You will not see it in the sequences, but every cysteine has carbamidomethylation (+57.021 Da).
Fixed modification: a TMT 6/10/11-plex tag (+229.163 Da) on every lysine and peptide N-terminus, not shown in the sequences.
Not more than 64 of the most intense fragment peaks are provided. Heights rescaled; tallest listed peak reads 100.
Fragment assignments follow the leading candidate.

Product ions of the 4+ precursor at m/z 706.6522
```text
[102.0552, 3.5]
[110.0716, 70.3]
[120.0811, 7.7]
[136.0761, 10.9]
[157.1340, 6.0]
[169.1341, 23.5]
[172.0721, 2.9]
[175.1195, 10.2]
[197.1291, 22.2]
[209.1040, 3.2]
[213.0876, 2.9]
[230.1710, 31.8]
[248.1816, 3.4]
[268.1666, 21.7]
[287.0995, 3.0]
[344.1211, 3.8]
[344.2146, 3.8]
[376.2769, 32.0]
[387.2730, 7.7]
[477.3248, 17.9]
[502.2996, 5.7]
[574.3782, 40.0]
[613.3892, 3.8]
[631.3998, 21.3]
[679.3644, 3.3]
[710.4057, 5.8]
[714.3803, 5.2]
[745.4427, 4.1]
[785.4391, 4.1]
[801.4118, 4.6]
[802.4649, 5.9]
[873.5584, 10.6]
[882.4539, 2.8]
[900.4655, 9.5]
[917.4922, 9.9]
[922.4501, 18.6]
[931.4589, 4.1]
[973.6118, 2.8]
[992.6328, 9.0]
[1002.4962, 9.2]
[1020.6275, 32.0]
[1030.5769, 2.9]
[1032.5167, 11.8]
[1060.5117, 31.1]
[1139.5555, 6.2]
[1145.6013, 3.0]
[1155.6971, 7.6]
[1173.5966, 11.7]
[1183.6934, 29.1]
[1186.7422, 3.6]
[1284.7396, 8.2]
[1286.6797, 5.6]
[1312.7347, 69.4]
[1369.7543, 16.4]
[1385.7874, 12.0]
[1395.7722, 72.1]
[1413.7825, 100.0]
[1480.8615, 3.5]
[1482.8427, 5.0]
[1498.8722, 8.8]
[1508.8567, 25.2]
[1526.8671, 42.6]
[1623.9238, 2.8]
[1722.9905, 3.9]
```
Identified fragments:
ion	m/z
b8	1413.7825
b8-H2O	1395.7722
b7	1312.7347
b9	1526.8671
y3	574.3782
y1	376.2769
b5	1020.6275
intact tag	230.1710
b6	1183.6934
b9-H2O	1508.8567
int PV-CO	169.1341
int PV	197.1291
int PVA	268.1666
y4	631.3998
y2	477.3248
a8	1385.7874
Y immonium	136.0761
b4	873.5584
y7	917.4922
y7-NH3	900.4655
a5	992.6328
a9	1498.8722
a7	1284.7396
F immonium	120.0811
a6	1155.6971
y6	802.4649
b5-NH3++	502.2996
y5	745.4427
y6-NH3	785.4391
b11	1722.9905
int N(deam)GNG	344.1211
y4-H2O	613.3892
E immonium	102.0552
int N(deam)GN	287.0995
int GN	172.0721
y8	1030.5769
b10	1623.9238
Shortlist: {"AKNTFYETLPVAIN(deam)GNGPTK": "high"}
PTMs: deamidation on N14
Molecular formula: C120[13C]12H210N27[15N]3O37
Precursor error: +0.4 ppm
Source protein: Procollagen-lysine,2-oxoglutarate 5-dioxygenase 2 (PLOD2, O00469)
Organism: Homo sapiens
Neutral mass: 2822.580 Da
Stretches of unproven order: A1-T4

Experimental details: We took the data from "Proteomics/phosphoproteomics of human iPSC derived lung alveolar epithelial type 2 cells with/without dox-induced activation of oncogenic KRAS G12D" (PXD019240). Organism: Homo sapiens. Sample details: strain: iPSC line with NKX2-1 GFP and SFTPC tdTomato reporters; material: iPSC-derived alveolar epithelial type 2 cells; genotype: doxycycline-inducible KRAS G12D in AAVS1; extract: whole proteome; tmt mix: doxycycline vs vehicle. The peptides result from digestion with trypsin. Analysis was carried out on Q Exactive HF-X. Fragment m/z values are singly charged equivalents where a charge could be assigned, and as recorded otherwise.